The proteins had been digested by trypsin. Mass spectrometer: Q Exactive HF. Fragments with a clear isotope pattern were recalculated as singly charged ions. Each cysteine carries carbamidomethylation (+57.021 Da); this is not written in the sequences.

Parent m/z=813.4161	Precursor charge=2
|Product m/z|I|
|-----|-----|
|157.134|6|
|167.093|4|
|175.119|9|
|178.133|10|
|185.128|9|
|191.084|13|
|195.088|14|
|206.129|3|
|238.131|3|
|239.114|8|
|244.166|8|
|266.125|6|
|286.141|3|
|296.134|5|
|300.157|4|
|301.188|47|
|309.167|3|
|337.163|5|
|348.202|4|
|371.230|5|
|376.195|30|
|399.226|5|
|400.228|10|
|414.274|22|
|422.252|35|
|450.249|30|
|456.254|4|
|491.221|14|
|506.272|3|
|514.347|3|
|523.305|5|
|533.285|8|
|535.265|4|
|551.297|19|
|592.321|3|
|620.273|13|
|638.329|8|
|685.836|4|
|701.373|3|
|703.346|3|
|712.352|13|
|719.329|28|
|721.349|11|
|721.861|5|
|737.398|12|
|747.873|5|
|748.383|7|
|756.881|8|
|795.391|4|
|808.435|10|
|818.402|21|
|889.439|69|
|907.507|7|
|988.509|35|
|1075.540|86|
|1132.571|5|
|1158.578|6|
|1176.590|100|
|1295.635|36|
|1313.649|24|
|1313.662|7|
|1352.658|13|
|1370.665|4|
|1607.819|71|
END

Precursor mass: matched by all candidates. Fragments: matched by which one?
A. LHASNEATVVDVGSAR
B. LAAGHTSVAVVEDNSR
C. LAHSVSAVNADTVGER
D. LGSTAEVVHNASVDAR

Option B, LAAGHTSVAVVEDNSR. Match counts for b and y ions: 2 for A, 22 for B, 4 for C and 2 for D.

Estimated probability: 99%
Assignments:
157.13  a2
167.09  GH-CO internal
175.12  y1
185.13  b2
195.09  GH internal
239.11  HT internal
266.13  AGH internal
296.13  GHT internal
337.16  AAGH internal
376.20  y3
399.23  AVVE internal
422.25  a5
450.25  b5
491.22  y4
533.29  b6-H2O
551.30  b6
620.27  y5
638.33  b7
685.84  y13^2
712.35  y14-H2O^2
719.33  y6
721.35  y14^2
737.40  b8
747.87  y15-H2O^2
756.88  y15^2
808.44  b9
818.40  y7
889.44  y8
907.51  b10
988.51  y9
1075.54  y10
1158.58  y11-H2O
1176.59  y11
1295.64  y12-H2O
1313.65  y12
1352.66  y13-H2O
1370.67  y13